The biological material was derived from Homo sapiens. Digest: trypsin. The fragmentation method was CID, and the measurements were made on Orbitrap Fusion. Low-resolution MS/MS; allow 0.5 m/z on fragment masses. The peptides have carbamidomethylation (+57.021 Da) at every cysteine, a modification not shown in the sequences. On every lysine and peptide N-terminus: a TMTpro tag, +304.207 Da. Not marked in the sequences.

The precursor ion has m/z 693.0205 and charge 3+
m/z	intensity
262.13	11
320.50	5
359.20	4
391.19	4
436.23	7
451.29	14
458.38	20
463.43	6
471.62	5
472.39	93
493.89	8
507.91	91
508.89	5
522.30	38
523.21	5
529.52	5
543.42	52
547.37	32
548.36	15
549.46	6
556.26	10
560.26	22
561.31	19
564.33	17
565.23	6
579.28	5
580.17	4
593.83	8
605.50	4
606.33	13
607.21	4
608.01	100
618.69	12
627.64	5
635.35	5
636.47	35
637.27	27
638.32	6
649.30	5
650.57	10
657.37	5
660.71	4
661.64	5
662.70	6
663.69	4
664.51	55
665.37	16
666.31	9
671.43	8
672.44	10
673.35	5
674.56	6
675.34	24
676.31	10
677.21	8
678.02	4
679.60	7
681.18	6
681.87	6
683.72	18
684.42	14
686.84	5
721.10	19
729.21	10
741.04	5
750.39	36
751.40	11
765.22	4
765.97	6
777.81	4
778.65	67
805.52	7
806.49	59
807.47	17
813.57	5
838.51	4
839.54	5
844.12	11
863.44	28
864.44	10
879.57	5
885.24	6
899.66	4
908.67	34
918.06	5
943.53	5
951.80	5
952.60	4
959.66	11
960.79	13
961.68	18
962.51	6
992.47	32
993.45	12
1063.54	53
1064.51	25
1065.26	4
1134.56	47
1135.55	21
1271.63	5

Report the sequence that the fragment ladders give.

The precursor ion (m/z 693.0205, charge 3+) has a neutral mass of 2076.040 Da.

y-ion ladder, read starting at the C-terminus, from H2O plus a proton (19.018):
y2 262.13: +243.11 = possibly D + Q, or E + N, or G + W, or R + S
y3 391.19: +129.06 = E
y4 522.30: +131.11 = M
y5 637.27: +114.97 = D
y6 750.39: +113.12 = L/I
y7 863.44: +113.05 = L/I
y8 992.47: +129.03 = E
y9 1063.54: +71.07 = A
y10 1134.56: +71.02 = A
y11 1271.63: +137.07 = H
Going from the last y ion to the whole peptide (MH+): 805.42 = a gap that this step does not resolve

b fragments, read from the N-terminus, starting with one proton (1.007):
b1 436.23: +435.22 = M with the terminal +304.21
b2 564.33: +128.10 = Q
b4 806.49: +242.16 = possibly E + L/I, or N + Q
b5 943.53: +137.04 = H

From these steps alone: MQ[242.16]HAAELLDME[243.11]. I and L are not distinguished.

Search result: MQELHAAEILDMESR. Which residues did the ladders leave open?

Gap 242.16 -> EL (242.127)
Gap 243.11 -> SR (243.133)
Calculated mass 2076.030 Da; observed 2076.040 Da.

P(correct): 99%
Interpreted peaks: 262.13: y2+, 391.19: y3+, 436.23: b1+, 472.39: b5++, 507.91: b6++, 522.30: y4+, 523.21: y4+ isotope, 543.42: b7++, 564.33: b2+, 565.23: b2+ isotope, 608.01: b8++, 636.47: y11++, 637.27: y5+, 638.32: y5+ isotope, 664.51: b9++, 675.34: b3-H2O+, 721.10: b10++, 750.39: y6+, 751.40: y6+ isotope, 778.65: b11++, 806.49: b4+, 807.47: b4+ isotope, 844.12: b12++, 863.44: y7+, 864.44: y7+ isotope, 908.67: b13++, 943.53: b5+, 992.47: y8+, 993.45: y8+ isotope, 1063.54: y9+, 1064.51: y9+ isotope, 1134.56: y10+, 1135.55: y10+ isotope, 1271.63: y11+